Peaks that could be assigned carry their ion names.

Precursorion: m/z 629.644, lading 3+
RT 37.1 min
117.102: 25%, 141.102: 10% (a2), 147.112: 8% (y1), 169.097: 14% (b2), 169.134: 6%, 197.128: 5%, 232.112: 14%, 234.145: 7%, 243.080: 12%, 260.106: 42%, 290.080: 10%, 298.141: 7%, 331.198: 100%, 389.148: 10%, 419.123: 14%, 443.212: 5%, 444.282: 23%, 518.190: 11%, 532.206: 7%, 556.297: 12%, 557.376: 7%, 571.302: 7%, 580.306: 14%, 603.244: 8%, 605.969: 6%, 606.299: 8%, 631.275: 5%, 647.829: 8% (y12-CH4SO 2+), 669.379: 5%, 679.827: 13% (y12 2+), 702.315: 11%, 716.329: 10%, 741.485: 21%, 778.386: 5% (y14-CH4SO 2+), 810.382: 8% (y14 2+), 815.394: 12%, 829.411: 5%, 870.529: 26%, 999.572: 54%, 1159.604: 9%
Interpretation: APVFNPALGIHEAEM(+15.99)M(+15.99)K (prob. 90%)
Modified residues: oxidation on M15 and oxidation on M16
Molecular formula: C83H131N21O25S2
Bond coverage: 4 of 16
Measured neutral mass: 1885.910 Da
Residues the ladder does not order: A1-P2, F4-N5, P6-M16

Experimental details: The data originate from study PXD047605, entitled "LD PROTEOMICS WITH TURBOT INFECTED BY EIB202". Sample: Scophthalmus maximus. Protease used: trypsin. Instrument used: Q Exactive HF. Fragmentation used: HCD.